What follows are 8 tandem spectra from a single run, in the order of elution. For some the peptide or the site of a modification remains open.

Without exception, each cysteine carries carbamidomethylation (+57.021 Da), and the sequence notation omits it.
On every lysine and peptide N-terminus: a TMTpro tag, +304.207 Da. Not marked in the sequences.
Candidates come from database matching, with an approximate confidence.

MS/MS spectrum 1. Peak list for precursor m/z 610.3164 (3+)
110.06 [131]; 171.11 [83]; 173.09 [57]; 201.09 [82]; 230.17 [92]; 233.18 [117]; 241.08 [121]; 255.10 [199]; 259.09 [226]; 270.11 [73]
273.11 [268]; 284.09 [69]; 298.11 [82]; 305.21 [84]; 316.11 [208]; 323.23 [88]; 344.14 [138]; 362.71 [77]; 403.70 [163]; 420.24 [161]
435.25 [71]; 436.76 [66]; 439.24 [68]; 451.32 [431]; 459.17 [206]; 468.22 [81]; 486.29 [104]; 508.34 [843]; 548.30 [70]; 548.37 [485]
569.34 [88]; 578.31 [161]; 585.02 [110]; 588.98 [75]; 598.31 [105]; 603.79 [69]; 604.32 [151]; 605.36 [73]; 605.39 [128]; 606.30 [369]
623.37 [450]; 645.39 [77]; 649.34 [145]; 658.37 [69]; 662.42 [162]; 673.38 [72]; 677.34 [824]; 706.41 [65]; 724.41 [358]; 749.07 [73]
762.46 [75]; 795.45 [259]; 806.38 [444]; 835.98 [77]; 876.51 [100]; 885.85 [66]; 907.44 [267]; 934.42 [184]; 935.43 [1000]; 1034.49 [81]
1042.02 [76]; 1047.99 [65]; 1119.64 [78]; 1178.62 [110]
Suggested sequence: DGEAEEVATN[Deamidated]GK, 99%
Error: -4.0 ppm
Marked peaks: 171.11 (int(VA)) | 173.09 (int(AT)) | 201.09 (int(EA)) | 241.08 (int(EE-18)) | 259.09 (int(EE)) | 305.21 (cleaved tag) | 362.71 (y4^2) | 420.24 (b1) | 451.32 (y1) | 459.17 (int(EAEE)) | 508.34 (y2) | 578.31 (a3) | 604.32 (p-18^3) | 606.30 (b3) | 623.37 (y3) | 649.34 (a4) | 677.34 (b4) | 706.41 (y4-18) | 724.41 (y4) | 795.45 (y5) | 806.38 (b5) | 876.51 (y6-18) | 935.43 (b6) | 1034.49 (b7)

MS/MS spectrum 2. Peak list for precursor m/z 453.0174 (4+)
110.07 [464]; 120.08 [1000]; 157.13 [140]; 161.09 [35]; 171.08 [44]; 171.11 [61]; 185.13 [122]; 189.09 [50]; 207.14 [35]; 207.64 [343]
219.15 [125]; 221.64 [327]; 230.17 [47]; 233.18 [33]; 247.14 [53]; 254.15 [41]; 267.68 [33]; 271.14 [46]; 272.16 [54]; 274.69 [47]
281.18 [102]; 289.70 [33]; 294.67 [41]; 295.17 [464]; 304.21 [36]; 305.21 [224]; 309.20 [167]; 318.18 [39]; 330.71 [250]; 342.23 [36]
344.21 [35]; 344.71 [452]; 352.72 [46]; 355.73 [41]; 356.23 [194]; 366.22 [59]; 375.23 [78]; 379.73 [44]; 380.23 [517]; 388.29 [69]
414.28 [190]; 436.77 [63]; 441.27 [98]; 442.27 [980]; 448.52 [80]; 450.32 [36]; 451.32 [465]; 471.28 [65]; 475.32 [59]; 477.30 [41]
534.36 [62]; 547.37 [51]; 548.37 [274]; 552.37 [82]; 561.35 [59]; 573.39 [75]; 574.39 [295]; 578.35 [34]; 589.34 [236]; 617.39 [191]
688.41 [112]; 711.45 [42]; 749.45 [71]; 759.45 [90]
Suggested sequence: HFVALSTNT[Dehydrated]TK, 50% / HFVALSTNTT[Dehydrated]K, 35%
Too few site-determining ions to place the modification firmly.
Marked peaks, taking the likeliest candidate: 110.07 (immonium H) | 120.08 (immonium F) | 157.13 (int(AL-28)) | 161.09 (int(ST-28)) | 171.08 (int(ST-18)) | 171.11 (int(VA)) | 185.13 (int(AL)) | 189.09 (int(ST)) | 219.15 (int(FV-28)) | 221.64 (b1^2) | 247.14 (int(FV)) | 254.15 (int(ALS-18)) | 267.68 (y2-18^2) | 272.16 (int(ALS)) | 295.17 (b2^2) | 305.21 (cleaved tag) | 309.20 (y3-18^2) | 318.18 (int(FVA)) | 344.71 (b3^2) | 366.22 (y4-18^2) | 375.23 (y4^2) | 380.23 (b4^2) | 414.28 (a1) | 436.77 (b5^2) | 442.27 (b1) | 448.52 (p-18^4) | 451.32 (y1) | 471.28 (b6-18^2) | 534.36 (y2-18) | 552.37 (y2) | 561.35 (a2) | 589.34 (b2) | 617.39 (y3-18) | 688.41 (b3) | 749.45 (y4) | 759.45 (b4)

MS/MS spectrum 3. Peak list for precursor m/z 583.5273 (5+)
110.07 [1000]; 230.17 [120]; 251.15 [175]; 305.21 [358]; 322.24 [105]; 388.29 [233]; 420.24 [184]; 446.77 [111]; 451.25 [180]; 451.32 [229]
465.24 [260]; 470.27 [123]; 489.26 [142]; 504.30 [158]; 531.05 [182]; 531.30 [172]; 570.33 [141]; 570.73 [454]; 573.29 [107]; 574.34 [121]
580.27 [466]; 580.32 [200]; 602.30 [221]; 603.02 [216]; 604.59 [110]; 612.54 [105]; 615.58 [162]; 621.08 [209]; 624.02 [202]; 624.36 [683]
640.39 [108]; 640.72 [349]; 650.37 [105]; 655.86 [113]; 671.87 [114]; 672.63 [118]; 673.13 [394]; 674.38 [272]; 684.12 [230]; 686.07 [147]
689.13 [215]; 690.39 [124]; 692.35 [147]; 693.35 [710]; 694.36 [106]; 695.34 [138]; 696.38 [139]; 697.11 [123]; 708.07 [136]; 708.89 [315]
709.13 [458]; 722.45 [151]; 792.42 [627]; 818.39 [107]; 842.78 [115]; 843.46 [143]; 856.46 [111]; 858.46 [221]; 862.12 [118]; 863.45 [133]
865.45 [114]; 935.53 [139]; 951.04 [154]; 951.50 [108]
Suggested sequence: DCIVHLCISKPERPM[Oxidation]K at M+2, 45%
Marked peaks: 110.07 (immonium H) | 305.21 (cleaved tag) | 420.24 (b1) | 451.32 (y1) | 465.24 (b5^2) | 570.33 (p-64^5) | 580.27 (b2) | 624.02 (y10^3) | 624.36 (y10^3 iso1) | 693.35 (b3) | 792.42 (b4) | 935.53 (y10^2)

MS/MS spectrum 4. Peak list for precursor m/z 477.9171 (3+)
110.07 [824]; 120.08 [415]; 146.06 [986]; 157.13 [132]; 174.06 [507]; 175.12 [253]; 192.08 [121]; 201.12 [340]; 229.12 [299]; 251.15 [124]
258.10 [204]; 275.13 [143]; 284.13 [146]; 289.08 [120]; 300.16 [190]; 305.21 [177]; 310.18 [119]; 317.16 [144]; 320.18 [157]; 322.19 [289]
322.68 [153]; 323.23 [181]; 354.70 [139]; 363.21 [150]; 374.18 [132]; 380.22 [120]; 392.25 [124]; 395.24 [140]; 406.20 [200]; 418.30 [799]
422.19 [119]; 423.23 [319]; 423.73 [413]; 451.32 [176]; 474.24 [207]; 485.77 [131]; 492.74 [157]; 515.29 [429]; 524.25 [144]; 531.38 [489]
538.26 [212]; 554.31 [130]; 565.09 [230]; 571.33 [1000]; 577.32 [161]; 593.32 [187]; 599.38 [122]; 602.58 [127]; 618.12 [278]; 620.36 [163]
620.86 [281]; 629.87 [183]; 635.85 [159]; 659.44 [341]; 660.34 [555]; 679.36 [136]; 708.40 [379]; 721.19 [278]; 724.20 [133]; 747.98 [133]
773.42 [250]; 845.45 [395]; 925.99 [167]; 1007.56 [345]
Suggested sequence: unidentified

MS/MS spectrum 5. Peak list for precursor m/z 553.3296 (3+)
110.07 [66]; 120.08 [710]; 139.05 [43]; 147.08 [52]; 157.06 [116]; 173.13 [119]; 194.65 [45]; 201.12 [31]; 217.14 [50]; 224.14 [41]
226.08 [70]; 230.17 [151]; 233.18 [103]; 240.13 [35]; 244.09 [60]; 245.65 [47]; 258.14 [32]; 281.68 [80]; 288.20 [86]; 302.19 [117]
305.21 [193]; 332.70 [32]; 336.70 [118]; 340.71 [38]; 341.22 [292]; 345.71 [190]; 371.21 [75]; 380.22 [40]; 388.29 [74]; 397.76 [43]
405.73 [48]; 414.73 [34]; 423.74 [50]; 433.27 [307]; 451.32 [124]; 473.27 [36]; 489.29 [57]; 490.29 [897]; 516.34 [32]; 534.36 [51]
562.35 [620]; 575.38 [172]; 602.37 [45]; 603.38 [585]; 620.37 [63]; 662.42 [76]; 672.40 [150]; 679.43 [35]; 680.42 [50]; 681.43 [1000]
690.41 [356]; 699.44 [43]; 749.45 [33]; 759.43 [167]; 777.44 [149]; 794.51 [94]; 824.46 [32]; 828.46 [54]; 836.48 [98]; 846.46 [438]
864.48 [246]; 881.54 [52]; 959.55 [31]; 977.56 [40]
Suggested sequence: QGLSSSIFT[Dehydrated]K, 90%
Error: -1.6 ppm
Marked peaks: 120.08 (immonium F) | 173.13 (int(LS-28)) | 201.12 (int(LS)) | 240.13 (int(GLS-18)) | 258.14 (int(GLS)) | 305.21 (cleaved tag) | 332.70 (y3-17^2) | 341.22 (y3^2) | 397.76 (y4^2) | 433.27 (b1) | 451.32 (y1) | 473.27 (b2-17) | 490.29 (b2) | 516.34 (y2-18) | 534.36 (y2) | 575.38 (a3) | 603.38 (b3) | 662.42 (a4) | 672.40 (b4-18) | 681.43 (y3) | 690.41 (b4) | 749.45 (a5) | 759.43 (b5-18) | 777.44 (b5) | 794.51 (y4) | 836.48 (a6) | 846.46 (b6-18) | 864.48 (b6) | 881.54 (y5) | 959.55 (b7-18) | 977.56 (b7)

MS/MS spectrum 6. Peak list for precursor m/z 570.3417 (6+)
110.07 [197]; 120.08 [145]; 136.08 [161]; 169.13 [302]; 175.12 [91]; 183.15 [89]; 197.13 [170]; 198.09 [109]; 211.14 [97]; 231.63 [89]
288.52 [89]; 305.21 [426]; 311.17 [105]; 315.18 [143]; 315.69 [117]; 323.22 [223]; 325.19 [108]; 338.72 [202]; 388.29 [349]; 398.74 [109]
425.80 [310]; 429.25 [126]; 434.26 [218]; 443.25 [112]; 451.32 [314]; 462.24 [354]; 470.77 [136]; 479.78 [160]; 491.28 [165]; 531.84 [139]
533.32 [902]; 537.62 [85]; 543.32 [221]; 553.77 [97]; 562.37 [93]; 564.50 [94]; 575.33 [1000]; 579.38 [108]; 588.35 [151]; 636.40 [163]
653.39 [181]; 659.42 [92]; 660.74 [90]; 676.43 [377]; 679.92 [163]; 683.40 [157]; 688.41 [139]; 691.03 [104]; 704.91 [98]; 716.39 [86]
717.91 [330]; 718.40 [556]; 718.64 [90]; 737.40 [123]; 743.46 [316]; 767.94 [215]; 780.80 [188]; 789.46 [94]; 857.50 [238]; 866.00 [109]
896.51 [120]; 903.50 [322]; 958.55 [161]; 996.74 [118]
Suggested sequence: LKPDEGGEVPVLNVSYKPQK at M+3, 90%
Marked peaks: 136.08 (immonium Y) | 305.21 (cleaved tag) | 338.72 (y3^2) | 425.80 (b2^2) | 451.32 (y1) | 531.84 (b4^2) | 579.38 (y2) | 636.40 (y5^2) | 653.39 (b7^2) | 660.74 (y12^3) | 676.43 (y3) | 679.92 (y6^2) | 717.91 (b8^2) | 718.40 (b8^2 iso1)

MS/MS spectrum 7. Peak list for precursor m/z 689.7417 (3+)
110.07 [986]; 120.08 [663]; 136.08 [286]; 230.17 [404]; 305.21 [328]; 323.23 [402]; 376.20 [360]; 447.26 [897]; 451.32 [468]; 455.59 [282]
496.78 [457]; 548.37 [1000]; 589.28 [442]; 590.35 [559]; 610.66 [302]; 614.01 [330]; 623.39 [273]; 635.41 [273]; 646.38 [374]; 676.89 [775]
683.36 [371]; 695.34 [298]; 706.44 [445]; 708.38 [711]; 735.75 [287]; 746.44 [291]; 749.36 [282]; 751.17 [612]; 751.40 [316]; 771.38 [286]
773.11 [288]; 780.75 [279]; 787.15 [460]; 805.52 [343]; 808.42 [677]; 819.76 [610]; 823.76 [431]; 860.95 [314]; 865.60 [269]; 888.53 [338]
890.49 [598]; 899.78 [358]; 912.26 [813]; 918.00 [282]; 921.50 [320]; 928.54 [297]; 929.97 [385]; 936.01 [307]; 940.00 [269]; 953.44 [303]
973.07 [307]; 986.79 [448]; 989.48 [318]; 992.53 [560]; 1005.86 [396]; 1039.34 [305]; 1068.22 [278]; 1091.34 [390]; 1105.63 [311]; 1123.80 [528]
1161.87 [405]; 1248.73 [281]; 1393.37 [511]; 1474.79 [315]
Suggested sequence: LADM[Oxidation]GIAIRVASPK at M+1, 90%
Marked peaks: 305.21 (cleaved tag) | 451.32 (y1) | 548.37 (y2) | 635.41 (y3) | 706.44 (y4) | 751.40 (b4) | 805.52 (y5) | 808.42 (b5) | 921.50 (b6) | 928.54 (b7-64) | 992.53 (b7) | 1105.63 (b8)

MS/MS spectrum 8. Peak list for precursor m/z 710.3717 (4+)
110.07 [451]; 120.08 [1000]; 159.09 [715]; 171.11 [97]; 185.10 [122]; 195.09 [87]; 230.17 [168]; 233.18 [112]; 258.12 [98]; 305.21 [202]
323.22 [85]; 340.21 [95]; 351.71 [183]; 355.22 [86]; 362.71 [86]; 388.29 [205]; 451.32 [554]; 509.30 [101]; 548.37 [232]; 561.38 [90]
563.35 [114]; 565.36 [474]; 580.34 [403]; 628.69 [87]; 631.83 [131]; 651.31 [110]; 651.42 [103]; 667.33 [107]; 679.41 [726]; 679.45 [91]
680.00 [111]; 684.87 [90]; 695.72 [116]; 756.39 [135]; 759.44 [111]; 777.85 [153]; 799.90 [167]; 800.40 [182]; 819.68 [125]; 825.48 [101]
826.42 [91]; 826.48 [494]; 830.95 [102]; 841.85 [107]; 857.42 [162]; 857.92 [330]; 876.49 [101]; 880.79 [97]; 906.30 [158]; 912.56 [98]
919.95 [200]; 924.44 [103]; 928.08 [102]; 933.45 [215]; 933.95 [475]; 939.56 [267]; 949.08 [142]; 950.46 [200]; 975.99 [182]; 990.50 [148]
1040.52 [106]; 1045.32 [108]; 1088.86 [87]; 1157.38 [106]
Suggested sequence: FGAVFLWDSGSSVGEITGHNK, carrying a sodium ion in place of a proton (+21.982 Da) at an undetermined site, 90%
Marked peaks: 110.07 (immonium H) | 120.08 (immonium F) | 159.09 (immonium W) | 171.11 (int(AV)) | 195.09 (int(GH)) | 305.21 (cleaved tag) | 351.71 (y3^2) | 451.32 (y1) | 509.30 (b2) | 565.36 (y2) | 580.34 (b3) | 651.42 (a4) | 679.41 (b4) | 756.39 (y12^2) | 759.44 (y4) | 799.90 (y13^2) | 800.40 (y13^2 iso1) | 826.48 (b5) | 857.42 (y14^2) | 857.92 (y14^2 iso1) | 939.56 (b6) | 950.46 (y15^2)

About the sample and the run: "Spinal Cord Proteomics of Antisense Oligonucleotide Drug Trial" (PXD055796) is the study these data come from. Species sampled: Homo sapiens. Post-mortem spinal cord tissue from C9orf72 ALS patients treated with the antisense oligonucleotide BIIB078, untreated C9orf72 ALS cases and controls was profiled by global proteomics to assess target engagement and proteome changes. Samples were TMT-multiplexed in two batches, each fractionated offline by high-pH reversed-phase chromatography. Experimental condition: run type: fraction series; material: spinal cord tissue; extract: high-pH reversed-phase peptide fraction; fraction: 24. Cleaved with trypsin. Spectra were recorded on Orbitrap Astral using HCD fragmentation.